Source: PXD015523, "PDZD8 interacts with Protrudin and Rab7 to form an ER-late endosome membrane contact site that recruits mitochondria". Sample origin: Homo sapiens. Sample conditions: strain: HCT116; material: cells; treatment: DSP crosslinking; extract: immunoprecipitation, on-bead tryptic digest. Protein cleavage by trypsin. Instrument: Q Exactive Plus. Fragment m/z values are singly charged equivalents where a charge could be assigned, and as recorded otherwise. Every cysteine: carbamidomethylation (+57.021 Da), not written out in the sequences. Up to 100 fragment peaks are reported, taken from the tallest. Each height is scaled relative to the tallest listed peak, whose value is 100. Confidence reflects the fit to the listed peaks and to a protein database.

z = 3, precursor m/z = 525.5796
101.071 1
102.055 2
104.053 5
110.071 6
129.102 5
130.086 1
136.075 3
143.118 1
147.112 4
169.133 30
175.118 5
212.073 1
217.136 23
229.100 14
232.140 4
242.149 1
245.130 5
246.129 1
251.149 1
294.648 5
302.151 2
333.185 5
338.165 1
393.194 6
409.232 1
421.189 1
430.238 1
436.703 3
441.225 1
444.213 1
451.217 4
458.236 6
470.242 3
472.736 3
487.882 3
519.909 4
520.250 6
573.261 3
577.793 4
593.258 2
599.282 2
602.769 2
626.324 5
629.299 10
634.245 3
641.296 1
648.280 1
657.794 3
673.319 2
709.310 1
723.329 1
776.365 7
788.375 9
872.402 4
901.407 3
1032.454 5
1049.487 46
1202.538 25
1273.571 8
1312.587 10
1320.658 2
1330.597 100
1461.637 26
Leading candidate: MLGHELCRVCGDK
Probability: 0.90
Monoisotopic mass: 1573.7163 Da
Precursor error: +0.4 ppm
Cleavages seen: 4 of 12
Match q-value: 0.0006
Source protein: Oxysterols receptor LXR-beta (NR1H2, P55055)
Protein's organism: Homo sapiens
Observed mass: 1573.717 Da
Peak assignments: 147.112 = y1 | 1273.571 = y10 | 1330.597 = y11 | 245.130 = b2 | 302.151 = b3 | 421.189 = b7++ | 129.102 = y1-H2O | 130.086 = y1-NH3 | 1312.587 = y11-H2O | 217.136 = a2 | 102.055 = immonium E | 104.053 = immonium M | 110.071 = immonium H